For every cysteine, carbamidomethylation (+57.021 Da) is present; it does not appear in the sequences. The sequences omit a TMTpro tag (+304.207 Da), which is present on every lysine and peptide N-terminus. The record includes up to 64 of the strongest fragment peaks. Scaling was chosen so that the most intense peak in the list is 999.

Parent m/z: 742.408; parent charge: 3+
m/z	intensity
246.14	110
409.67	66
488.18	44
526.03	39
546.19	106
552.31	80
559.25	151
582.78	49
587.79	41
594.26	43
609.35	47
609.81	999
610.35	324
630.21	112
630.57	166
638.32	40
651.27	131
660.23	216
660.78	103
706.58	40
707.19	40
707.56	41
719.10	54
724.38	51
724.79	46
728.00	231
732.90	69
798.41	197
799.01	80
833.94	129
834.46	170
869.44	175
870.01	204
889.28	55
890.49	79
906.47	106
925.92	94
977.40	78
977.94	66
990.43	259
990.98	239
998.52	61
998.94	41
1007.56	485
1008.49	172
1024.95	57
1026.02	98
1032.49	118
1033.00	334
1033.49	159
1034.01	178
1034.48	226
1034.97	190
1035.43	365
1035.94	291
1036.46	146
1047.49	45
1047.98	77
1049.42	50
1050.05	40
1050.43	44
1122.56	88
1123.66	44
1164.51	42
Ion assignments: 246.14 [y2], 488.18 [y4], 552.31 [b7 2+], 559.25 [y5], 609.81 [b8 2+], 630.57 [y6], 651.27 [b9-H2O 2+], 732.90 [b10-H2O 2+], 798.41 [b11 2+], 833.94 [b12 2+], 869.44 [b13 2+], 906.47 [y8], 925.92 [b14 2+], 990.98 [b15 2+], 1007.56 [y9], 1008.49 [y9 13C], 1026.02 [b16 2+], 1122.56 [y10], 1123.66 [y10 13C]
Best candidate: ERVEATLDTYLAAIEAR
How sure: 0.99
Other candidates: none
PTMs: only the fixed ones
Matched intensity: 41%
Backbone bonds with an ion: 9 of 16
Protein match: Transcriptional regulator, TetR family (KY5_0344, A0A291Q195)
Species: Streptomyces formicae
Residues the ladder does not order: E1-L7, Y10-L11

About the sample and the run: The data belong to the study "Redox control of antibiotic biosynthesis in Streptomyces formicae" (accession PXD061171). Taxon: Streptomyces formicae. The sample: material: whole-cell biomass; medium: SFM agar; time: 5 days growth. The peptides result from digestion with trypsin. The fragmentation method was CID, and the measurements were made on Orbitrap Eclipse. Expect fragment mass errors of up to 0.5 m/z.